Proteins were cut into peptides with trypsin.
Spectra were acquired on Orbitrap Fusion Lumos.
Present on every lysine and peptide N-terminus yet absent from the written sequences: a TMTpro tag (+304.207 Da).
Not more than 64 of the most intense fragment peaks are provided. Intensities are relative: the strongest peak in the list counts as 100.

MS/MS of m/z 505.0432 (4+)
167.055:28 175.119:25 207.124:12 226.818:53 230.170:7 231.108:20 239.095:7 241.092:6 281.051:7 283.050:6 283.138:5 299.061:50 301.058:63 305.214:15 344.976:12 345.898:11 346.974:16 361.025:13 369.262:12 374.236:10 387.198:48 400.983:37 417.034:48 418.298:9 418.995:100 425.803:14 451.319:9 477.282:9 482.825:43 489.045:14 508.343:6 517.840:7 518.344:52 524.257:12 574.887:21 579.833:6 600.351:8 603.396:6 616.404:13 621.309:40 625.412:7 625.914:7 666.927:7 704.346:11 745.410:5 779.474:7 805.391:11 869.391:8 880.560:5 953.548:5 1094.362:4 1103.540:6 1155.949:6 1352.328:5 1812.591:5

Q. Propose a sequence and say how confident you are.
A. KLNALTM[+15.9949]PHPDR
Posterior probability: 99%

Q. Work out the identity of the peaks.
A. 175.119 y1, 387.198 y3, 524.257 y4, 621.309 y5, 869.391 y7, 369.262 b1^2+, 425.803 b2^2+, 482.825 b3^2+, 518.344 b4^2+, 574.887 b5^2+, 625.412 b6^2+, 704.346 y6-CH4SO, 805.391 y7-CH4SO, 616.404 b6-H2O^2+, 489.045 precursor-CH4SO^4+, 305.214 cleaved tag, 625.914 b6^2+ isotope

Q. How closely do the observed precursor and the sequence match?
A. From the calculated m/z, 505.0432, an error of +0.1 ppm follows.

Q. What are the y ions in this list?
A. y1, y3, y4, y5 and y7.

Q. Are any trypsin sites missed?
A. Yes, 1: after K1.

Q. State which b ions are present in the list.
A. b1, b2, b3, b4, b5 and b6.